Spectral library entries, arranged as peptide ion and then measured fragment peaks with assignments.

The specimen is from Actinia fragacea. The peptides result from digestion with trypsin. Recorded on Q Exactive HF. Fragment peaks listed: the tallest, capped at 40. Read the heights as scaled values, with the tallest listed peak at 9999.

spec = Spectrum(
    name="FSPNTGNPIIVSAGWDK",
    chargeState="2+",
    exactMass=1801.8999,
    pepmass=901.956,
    mass_to_charge=np.array([159.09,178.06,185.16,203.10,210.63,212.10,213.16,262.09,262.14,289.10,313.15,441.27,475.18,484.21,505.24,576.27,631.33,663.31,724.26,762.38,775.90,776.40,780.39,784.90,785.41,822.40,875.46,935.49,1085.60,1190.57,1199.64,1256.66,1257.65,1264.52,1330.47,1357.70,1362.59,1477.61,1488.77,1601.86]),
    int=np.array([2037,1542,2126,6918,3689,4248,3144,1586,1455,4665,1705,1924,1357,2685,1958,1422,1258,6650,4653,3706,1861,1993,1559,3681,4592,2232,2905,7768,9999,3447,1282,2097,2261,2131,3008,2041,1504,1384,1717,1571]),
    assignment=["W immonium","","","","","","","","y_2","","int(PNT)","","","int(PNTGN)","y_4","y_5","","y_6","","y_7","y_15-H2O²⁺","y_15-NH3²⁺","","y_15²⁺","y_15²⁺ M+1","","y_8","","y_10","","y_11","y_12","y_12 M+1","","","y_13","","","",""]
)
ID confidence: 99%

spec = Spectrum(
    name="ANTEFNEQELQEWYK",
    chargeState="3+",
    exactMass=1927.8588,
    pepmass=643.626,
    mass_to_charge=np.array([101.07,102.05,120.08,129.10,130.06,130.09,136.08,147.11,159.09,185.16,186.09,201.12,213.16,215.14,229.12,231.10,258.11,272.17,310.17,325.19,372.15,374.24,398.16,496.25,584.37,607.28,625.29,697.46,736.32,753.35,788.31,812.48,850.94,859.45,866.44,995.48,1005.48,1097.61,1134.52,1226.65]),
    int=np.array([1721,2863,3340,4636,1376,1859,2297,2644,2093,9999,1974,1701,3178,1157,1058,1208,1542,1711,2224,1545,1004,1949,1360,1881,5331,985,1597,1894,2322,2195,1078,1316,1240,2467,2376,2180,1106,1575,1074,1889]),
    assignment=["Q immonium","E immonium","F immonium","y_1-H2O","","y_1-NH3","Y immonium","y_1","W immonium","","b_2","","","","","","","","y_2","","int(NEQ)","","b_4-H2O","y_3","","y_4-H2O","y_4","","y_5-NH3","y_5","b_7-H2O","","","","y_6","y_7","","","",""]
)
ID confidence: 99%

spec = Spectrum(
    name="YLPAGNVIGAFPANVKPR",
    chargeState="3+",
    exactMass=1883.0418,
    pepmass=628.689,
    mass_to_charge=np.array([120.08,129.10,136.08,141.10,147.11,157.13,169.10,175.12,185.13,210.36,249.16,271.14,272.17,277.15,340.16,391.24,400.26,411.23,422.20,439.23,464.77,528.75,528.80,529.30,536.64,536.97,585.34,592.31,613.38,680.37,684.41,781.46,804.45,837.52,898.41,928.53,999.58,1056.59,1072.46,1169.68]),
    int=np.array([6235,1218,8881,2210,1131,2043,1839,1034,2126,1274,8129,946,1328,1653,2477,5278,1382,1857,2356,3715,1094,981,1164,1211,1795,1958,1582,1058,1841,1882,1037,9999,2359,2037,1787,1837,1105,5976,1734,2893]),
    assignment=["F immonium","","Y immonium","int(PA-CO)","","","int(PA)","y_1","","","a_2","int(GNV)","y_2","b_2","int(PAGN)","y_7²⁺","y_3","","","int(PAGNV)","y_8²⁺","","y_10²⁺","y_10²⁺ M+1","y_16³⁺","y_16³⁺ M+1","y_11²⁺","","y_5","","y_6","y_7","y_16²⁺","","","y_8","y_9","y_10","","y_11"]
)
ID confidence: 99%

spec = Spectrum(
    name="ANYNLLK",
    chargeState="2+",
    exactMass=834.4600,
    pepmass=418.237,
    mass_to_charge=np.array([102.05,110.07,120.08,129.10,130.09,136.08,140.14,141.07,143.12,147.11,158.09,159.09,169.06,173.13,175.12,186.09,187.14,197.13,199.18,201.12,210.61,215.14,228.13,237.13,243.13,260.20,278.11,328.19,373.28,375.13,391.20,401.14,446.17,484.27,487.32,498.26,586.36,650.39,747.40,764.43]),
    int=np.array([1723,4863,6464,8998,6708,7631,1701,5073,1318,9999,2451,1582,3652,2776,3857,4087,1454,1416,1833,1658,2381,1226,1387,2025,1346,5434,6537,3755,2472,2075,4480,1618,1402,3825,2771,7040,1356,7607,3813,3083]),
    assignment=["","","","y_1-H2O","y_1-NH3","Y immonium","","","","y_1","a_2","","b_2-NH3","","","b_2","","","","","","","int(NL)","","","y_2","int(NY)","","y_3","","int(YNL)","","b_4-NH3","","y_4","","","y_5","y_6-NH3","y_6"]
)
ID confidence: 99%

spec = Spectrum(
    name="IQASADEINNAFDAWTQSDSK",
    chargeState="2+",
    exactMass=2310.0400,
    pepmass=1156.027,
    mass_to_charge=np.array([131.12,225.12,234.14,242.15,313.19,316.11,345.14,349.17,382.21,403.14,436.20,456.17,498.22,547.23,564.26,573.30,586.28,587.26,628.34,647.30,665.31,697.31,715.33,828.40,851.39,922.42,1037.45,1184.52,1255.56,1264.57,1311.58,1369.60,1424.67,1466.61,1483.64,1596.72,1725.76,1840.79,1841.78,1999.86]),
    int=np.array([2066,1650,2776,7890,3220,839,867,1438,862,1023,3779,1250,990,973,3410,5634,1160,1094,1633,839,9999,1553,1699,1075,4382,4445,4428,4592,3589,1407,1147,2497,1269,1577,5737,2247,983,1131,1471,1182]),
    assignment=["","b_2-NH3","y_2","b_2","b_3","int(ADE)","int(ASAD)","y_3","b_4-H2O","int(SADE)","y_4","","","y_5-NH3","y_5","","b_6","","","y_6-H2O","y_6","b_7-H2O","b_7","b_8","y_7","y_8","y_9","y_10","y_11","","","y_12","","y_13-NH3","y_13","y_14","y_15","y_16","",""]
)
ID confidence: 99%